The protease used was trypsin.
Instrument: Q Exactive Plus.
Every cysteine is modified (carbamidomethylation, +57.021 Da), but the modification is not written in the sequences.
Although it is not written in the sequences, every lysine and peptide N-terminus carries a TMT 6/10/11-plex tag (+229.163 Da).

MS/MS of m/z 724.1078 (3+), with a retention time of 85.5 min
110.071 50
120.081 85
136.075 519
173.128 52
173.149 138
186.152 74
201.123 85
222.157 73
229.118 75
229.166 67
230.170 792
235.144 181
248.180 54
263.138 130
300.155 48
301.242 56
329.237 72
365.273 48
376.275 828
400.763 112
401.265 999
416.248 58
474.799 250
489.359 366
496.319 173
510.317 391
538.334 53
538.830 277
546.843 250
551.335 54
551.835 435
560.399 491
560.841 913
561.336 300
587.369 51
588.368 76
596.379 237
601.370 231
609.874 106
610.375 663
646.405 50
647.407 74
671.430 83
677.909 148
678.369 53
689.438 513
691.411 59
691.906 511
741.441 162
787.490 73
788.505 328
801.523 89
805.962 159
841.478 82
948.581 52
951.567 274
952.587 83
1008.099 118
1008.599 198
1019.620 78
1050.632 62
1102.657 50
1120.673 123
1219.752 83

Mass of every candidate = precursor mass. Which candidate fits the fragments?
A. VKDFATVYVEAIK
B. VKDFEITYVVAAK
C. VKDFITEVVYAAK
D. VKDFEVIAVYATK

A, that is, VKDFATVYVEAIK.

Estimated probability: 99%
Peak assignments: imm. F 120.08, imm. Y 136.08, internal TV-28 173.13, internal TV 201.12, internal VE 229.12, cleaved tag 230.17, internal VY-28 235.14, internal VY 263.14, internal VEA 300.16, a1 301.24, b1 329.24, y1 376.28, b3^2+ 401.27, b4^2+ 474.80, y2 489.36, b5^2+ 510.32, b6-18^2+ 551.84, y3 560.40, b6^2+ 560.84, b7-18^2+ 601.37, b7^2+ 610.38, y4-18 671.43, y4 689.44, b8^2+ 691.91, b9^2+ 741.44, y5 788.51, b3 801.52, b10^2+ 805.96, b11^2+ 841.48, b4 948.58, y6 951.57, b5 1019.62, y7 1050.63, b6-18 1102.66, b6 1120.67, b7 1219.75